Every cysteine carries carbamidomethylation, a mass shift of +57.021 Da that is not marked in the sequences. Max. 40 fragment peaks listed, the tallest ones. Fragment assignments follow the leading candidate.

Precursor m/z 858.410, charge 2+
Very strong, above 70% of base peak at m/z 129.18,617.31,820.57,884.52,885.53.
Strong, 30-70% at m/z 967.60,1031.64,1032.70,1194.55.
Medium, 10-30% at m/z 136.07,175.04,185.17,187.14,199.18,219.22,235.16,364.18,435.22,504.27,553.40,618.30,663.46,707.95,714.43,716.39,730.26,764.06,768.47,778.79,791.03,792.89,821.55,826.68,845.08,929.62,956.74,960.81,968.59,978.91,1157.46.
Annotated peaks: 175.04 (y1+ +R), 617.31 (y5+), 716.39 (y6+ +V), 884.52 (y8+ +PA), 1031.64 (y9+ +F), 1194.55 (y10+ +Y), 364.18 (b3+ +SEM(+15.99)), 435.22 (b4+ +A), 199.18 (b2-H2O+), 504.27 (b5-H2O+), 136.07 (immonium Y), 618.30 (y5+ M+1), 1032.70 (y9+ M+1)
Peptide candidates:
* SEM(+15.99)ASYFPAVPM(+15.99)VVR (99%)
Modified residues: oxidation on M3 and oxidation on M12 | Theoretical neutral mass: 1714.8059 Da | Matched intensity: 39% | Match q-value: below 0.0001 | Residues whose order the peaks leave open: S1-M3, P8-A9, P11-V14

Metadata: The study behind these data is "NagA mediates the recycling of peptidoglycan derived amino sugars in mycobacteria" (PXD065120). The origin of the sample is Mycolicibacterium smegmatis. Recorded for this sample: material: whole cells; medium: Middlebrook 7H9; time: mid-exponential phase (OD600 0.8); genotype: wild type. Proteolysis: trypsin. Instrument | Orbitrap Fusion. Fragments were measured at unit resolution, so match them within 0.5 m/z.